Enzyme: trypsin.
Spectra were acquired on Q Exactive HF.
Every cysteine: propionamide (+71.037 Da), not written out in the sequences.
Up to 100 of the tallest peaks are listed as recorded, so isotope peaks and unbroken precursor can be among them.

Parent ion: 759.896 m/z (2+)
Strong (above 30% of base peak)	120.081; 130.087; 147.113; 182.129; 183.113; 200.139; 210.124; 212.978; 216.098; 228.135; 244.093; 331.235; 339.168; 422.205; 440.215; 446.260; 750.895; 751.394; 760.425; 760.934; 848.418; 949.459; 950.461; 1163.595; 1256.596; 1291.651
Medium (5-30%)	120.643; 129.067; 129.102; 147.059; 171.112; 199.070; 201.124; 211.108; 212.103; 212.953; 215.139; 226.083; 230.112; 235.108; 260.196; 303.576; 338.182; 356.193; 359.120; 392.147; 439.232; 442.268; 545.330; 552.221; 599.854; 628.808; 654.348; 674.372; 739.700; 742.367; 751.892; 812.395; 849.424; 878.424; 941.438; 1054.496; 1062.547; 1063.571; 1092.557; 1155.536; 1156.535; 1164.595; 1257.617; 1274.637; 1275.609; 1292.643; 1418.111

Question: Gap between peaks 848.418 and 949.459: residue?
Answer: The difference is 101.041, which corresponds to threonine (T), residue mass 101.048.

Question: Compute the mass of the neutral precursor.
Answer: The value is 1517.777 Da, the product of (m/z − 1.00728) and 2.

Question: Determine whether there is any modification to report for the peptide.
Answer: Modifications to report: none.

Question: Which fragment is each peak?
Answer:
a2: 200.14
y8: 949.46
y1: 147.11
b2: 228.14
b3-NH3: 339.17
b2-H2O: 210.12
parent-H2O²⁺: 750.90
y7: 848.42
parent-H2O²⁺ isotope: 751.39
y8 isotope: 950.46
y10: 1163.60
y3: 331.24
y4: 446.26
b4-NH3: 440.22
y11: 1291.65
y1-NH3: 130.09
y7 isotope: 849.42
y11-NH3: 1274.64
y1-H2O: 129.10
y9: 1062.55
y6: 674.37
parent-H2O²⁺ 2nd isotope: 751.89
y10 isotope: 1164.60
y5: 545.33
internal QT-H2O: 212.10
y2: 260.20
y11 isotope: 1292.64
b2-NH3: 211.11
b3-H2O: 338.18
b3: 356.19
b4-H2O: 439.23
internal TL: 215.14
internal QT: 230.11
b6-NH3: 654.35
internal VQTL: 442.27

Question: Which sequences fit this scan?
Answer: QVQTLTCEVDALK (99%)

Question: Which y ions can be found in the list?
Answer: y1, y2, y3, y4, y5, y6, y7, y8, y9, y10 and y11.

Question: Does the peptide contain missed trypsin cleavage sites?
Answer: It has none.